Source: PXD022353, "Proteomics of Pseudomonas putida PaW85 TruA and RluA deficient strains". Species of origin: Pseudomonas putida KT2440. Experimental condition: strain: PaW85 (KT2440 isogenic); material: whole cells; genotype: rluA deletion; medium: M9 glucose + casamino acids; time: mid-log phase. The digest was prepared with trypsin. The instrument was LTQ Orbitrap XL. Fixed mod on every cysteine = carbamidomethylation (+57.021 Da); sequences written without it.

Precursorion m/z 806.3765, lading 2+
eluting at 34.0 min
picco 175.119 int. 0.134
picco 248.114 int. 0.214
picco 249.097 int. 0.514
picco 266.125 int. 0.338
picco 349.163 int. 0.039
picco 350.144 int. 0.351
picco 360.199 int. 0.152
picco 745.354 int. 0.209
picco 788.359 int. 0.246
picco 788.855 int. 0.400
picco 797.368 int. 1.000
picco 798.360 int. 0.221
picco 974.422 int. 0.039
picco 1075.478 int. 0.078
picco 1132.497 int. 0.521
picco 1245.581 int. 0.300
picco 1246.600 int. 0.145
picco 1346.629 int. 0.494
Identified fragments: 175.119 [y1+] | 360.199 [y3+] | 745.354 [y7+] | 974.422 [y9+] | 1075.478 [y10+] | 1132.497 [y11+] | 1245.581 [y12+] | 1346.629 [y13+] | 266.125 [b2+] | 248.114 [b2-H2O+] | 249.097 [b2-NH3+] | 349.163 [b3-H2O+] | 350.144 [b3-NH3+] | 797.368 [parent-H2O++]
Proposed sequence: QHTLGTNDQAADNAR (99%)
Modifications: none | Monoisotopic mass: 1610.7397 Da | Mass error: -0.8 ppm | Bonds covered: 8 of 14 | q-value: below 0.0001 | From protein: HTH-type transcriptional regulator BetI (betI, A0A140FWS5) | Residues whose order the peaks leave open: Q1-H2, N7-D8, Q9-D12, N13-A14